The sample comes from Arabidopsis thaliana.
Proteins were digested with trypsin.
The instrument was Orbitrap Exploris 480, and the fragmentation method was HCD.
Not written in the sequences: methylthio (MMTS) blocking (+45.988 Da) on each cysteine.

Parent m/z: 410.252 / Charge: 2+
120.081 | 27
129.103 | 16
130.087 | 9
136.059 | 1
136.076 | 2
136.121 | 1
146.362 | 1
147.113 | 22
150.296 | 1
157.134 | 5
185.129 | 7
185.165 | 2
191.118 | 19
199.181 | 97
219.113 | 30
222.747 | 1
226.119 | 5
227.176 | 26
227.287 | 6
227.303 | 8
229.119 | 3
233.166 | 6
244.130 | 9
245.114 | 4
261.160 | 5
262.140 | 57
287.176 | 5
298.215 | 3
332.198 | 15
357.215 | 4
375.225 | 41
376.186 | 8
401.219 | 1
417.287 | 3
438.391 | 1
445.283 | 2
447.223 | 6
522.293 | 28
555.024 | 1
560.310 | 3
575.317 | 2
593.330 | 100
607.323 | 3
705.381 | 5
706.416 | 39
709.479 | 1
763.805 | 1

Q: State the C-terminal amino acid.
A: K, lysine.

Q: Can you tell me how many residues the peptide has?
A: Its length is 7 residues.

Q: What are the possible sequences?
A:
#1 LLAFLDK (near certain)

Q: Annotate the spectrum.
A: 120.081 is immonium F, 129.103 is y1-H2O, 130.087 is y1-NH3, 147.113 is y1, 157.134 is int. LA-CO, 185.129 is int. LA, 191.118 is int. AF-CO, 199.181 is a2, 219.113 is int. AF, 227.176 is b2, 229.119 is int. LD, 233.166 is int. FL-CO, 244.130 is y2-H2O, 245.114 is y2-NH3, 261.160 is int. FL, 262.140 is y2, 298.215 is b3, 332.198 is int. LAF, 357.215 is y3-H2O, 375.225 is y3, 376.186 is int. FLD, 417.287 is a4, 445.283 is b4, 447.223 is int. AFLD, 522.293 is y4, 575.317 is y5-H2O, 593.330 is y5, 706.416 is y6

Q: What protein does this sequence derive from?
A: Alpha-xylosidase 1 (XYL1, Q9S7Y7), residues 350 to 356 (other genes whose proteins hold it: 1).

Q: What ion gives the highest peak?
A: The peak at m/z 593.330 is assigned to y5, which represents the last 5 residues (AFLDK), charge 1+.

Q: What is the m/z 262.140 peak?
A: Peak at m/z 262.140, assigned y2: the last 2 residues (DK), charge 1+.

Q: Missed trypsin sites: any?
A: No, none.